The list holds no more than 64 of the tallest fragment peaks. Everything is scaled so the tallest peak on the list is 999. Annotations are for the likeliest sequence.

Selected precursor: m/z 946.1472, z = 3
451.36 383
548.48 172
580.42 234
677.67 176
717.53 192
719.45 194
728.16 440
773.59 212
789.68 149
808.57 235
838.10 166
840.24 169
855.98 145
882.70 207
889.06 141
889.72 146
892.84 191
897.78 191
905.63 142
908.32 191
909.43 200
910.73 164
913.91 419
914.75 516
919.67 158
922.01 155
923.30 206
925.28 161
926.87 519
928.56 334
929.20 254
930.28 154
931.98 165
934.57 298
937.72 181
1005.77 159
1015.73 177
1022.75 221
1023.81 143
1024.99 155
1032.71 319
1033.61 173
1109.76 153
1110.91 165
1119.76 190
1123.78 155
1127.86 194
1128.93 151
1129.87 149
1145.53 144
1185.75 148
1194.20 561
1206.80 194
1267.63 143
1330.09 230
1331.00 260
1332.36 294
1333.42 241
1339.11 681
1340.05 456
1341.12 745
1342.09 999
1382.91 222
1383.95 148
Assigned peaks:
| m/z | ion |
|---|---|
| 451.36 | y1 |
| 580.42 | y2 |
| 717.53 | y3 |
| 728.16 | y10++ |
| 808.57 | b5 |
| 908.32 | y14++ |
| 909.43 | b6 |
| 937.72 | b16-H2O++ |
| 1022.75 | b7 |
| 1023.81 | b7 isotope |
| 1032.71 | y6 |
| 1033.61 | y6 isotope |
| 1109.76 | b8 |
| 1119.76 | y7 |
| 1206.80 | y8 |
| 1267.63 | b10 |
| 1382.91 | b11 |
| 1383.95 | b11 isotope |
Assignment: (tmtpro)-SSISETLSGTDTFSSSNNHEK(tmtpro)
Certainty: 99%
Modified residues: a TMTpro tag on the N-terminus and a TMTpro tag on K21
Calculated mass: 2835.4020 Da
Mass error: +6.3 ppm
Share of listed intensity explained: 25%
Cleavages seen: 12 of 20
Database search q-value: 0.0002
Source protein: Cell division cycle-associated protein 2 (CDCA2, Q69YH5)
Neutral mass: 2835.420 Da
Residues whose order the peaks leave open: S1-E5, G9-T10, T12-F13, S16-N18

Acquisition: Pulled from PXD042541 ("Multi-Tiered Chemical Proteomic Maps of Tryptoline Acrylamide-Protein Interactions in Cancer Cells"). The sample was obtained from Homo sapiens. Experimental condition: strain: Ramos; material: cells. The protease here was trypsin. Peptide fragmentation: CID. Fragments were measured at unit resolution, so match them within 0.5 m/z.